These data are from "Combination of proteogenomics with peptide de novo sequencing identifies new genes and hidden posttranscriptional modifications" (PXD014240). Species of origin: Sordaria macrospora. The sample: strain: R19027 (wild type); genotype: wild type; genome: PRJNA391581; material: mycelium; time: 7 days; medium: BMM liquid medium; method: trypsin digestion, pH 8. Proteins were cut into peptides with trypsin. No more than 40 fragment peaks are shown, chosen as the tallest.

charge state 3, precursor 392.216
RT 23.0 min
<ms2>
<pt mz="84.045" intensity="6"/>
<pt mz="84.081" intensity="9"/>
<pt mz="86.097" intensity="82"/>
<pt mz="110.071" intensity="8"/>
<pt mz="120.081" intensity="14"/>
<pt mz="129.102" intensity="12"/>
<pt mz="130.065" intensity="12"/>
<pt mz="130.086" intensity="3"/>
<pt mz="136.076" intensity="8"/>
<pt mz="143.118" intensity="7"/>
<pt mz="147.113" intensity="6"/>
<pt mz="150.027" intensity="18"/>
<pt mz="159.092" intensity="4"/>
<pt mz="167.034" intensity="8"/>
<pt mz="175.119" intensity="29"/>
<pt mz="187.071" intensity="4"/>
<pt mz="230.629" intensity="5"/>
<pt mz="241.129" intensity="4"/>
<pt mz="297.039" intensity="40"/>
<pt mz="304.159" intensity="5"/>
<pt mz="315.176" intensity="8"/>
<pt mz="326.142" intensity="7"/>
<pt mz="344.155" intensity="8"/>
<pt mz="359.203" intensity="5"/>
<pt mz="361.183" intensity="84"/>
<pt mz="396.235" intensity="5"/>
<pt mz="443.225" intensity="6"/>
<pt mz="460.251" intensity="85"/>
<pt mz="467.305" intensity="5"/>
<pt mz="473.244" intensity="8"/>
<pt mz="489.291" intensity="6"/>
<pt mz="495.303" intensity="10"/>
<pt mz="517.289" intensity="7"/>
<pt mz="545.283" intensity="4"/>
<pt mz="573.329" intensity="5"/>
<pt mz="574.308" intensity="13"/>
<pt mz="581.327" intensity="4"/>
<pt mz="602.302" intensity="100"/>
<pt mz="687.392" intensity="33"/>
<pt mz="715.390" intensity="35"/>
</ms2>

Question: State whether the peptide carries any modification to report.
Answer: No, none.

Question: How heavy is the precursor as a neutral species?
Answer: Mass (neutral) 1173.626 Da, computed as (m/z − 1.00728) × 3.

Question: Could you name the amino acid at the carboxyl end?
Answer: R, arginine.

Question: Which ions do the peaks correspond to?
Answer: y1 +R = 175.119; y2 +E = 304.159; y3 +G = 361.183; y4 +V = 460.251; y4++ = 230.629; y5 +I = 573.329; b3 +TRT = 359.203; b4 +W = 545.283; b5 +G = 602.302; b6 +I = 715.390; y3-NH3 = 344.155; y4-NH3 = 443.225; b2-NH3 = 241.129; a4 = 517.289; a5 = 574.308; a6 = 687.392; int. GE = 187.071; imm E-H2O = 84.045; imm L/I = 86.097; imm W = 159.092

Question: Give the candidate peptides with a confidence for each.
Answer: TRTWGIVGER
Assignment confidence: confident
Could also be: none in contention